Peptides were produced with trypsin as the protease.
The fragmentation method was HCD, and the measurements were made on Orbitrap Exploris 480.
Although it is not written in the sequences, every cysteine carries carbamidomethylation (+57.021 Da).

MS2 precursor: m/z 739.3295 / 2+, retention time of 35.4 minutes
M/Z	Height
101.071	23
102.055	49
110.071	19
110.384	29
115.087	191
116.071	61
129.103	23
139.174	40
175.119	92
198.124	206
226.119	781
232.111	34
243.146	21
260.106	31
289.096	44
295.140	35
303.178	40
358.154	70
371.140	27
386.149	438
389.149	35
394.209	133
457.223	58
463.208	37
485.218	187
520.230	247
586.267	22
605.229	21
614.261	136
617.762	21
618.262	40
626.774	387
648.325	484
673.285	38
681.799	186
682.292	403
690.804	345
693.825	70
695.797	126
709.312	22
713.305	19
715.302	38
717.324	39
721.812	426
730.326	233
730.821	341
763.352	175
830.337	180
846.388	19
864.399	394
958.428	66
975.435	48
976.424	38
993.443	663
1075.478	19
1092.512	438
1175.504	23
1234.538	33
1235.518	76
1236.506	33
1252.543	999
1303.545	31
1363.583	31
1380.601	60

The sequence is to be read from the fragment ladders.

The precursor appears at m/z 739.3295 with charge 2+; its neutral mass is 1476.644 Da.

y ions read from the C-terminal end; the starting point is water plus a proton (19.018):
y1 175.119: +156.101 = R
y2 303.178: +128.059 = Q
y3 463.208: +160.030 = C(+57.02)
y4 520.230: +57.022 = G
y5 648.325: +128.095 = K
y6 763.352: +115.027 = D
y7 864.399: +101.047 = T
y8 993.443: +129.044 = E
y9 1092.512: +99.069 = V
y10 1252.543: +160.031 = C(+57.02)
y11 1380.601: +128.058 = Q
Remainder from the last y ion to MH+: 97.05 = P

b-ion ladder, read starting at the N-terminus, from a single proton (1.007):
b2 226.119: +225.112 = a gap that may be P + Q (this step gives no order)
b3 386.149: +160.030 = C(+57.02)
b4 485.218: +99.069 = V
b5 614.261: +129.043 = E
b6 715.302: +101.041 = T
b7 830.337: +115.035 = D
b8 958.428: +128.091 = K
b? 1303.545: +345.117 = an unresolved gap
MH+ less water exceeds the last b ion by 156.10, corresponding to R

The peptide matched here is PQCVETDKGCQR; its mass is calculated as 1476.645 Da.

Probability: 99%
Ions assigned: y10+ (1252.543), b2+ (226.119), y8+ (993.443), y5+ (648.325), y9+ (1092.512), b3+ (386.149), y11-NH3++ (682.292), y7+ (864.399), y10++ (626.774), y11++ (690.804), prec-NH3++ (730.821), y4+ (520.230), prec-H2O++ (730.326), a2+ (198.124), b4+ (485.218), y11-H2O++ (681.799), b7+ (830.337), y6+ (763.352), b5+ (614.261), y1+ (175.119), y10-NH3+ (1235.518), a3+ (358.154), b8+ (958.428), y11+ (1380.601), a4+ (457.223), imm. E (102.055), y8-H2O+ (975.435), internal QC (289.096), y10-NH3++ (618.262), y2+ (303.178), b6+ (715.302), y8-NH3+ (976.424), y3+ (463.208), internal CVE (389.149), internal CV-CO (232.111), y10-H2O+ (1234.538), internal CV (260.106), b11+ (1303.545), y11-NH3+ (1363.583), internal CVE-H2O (371.140), imm. Q (101.071), a5+ (586.267), y9-NH3+ (1075.478), y7-H2O+ (846.388)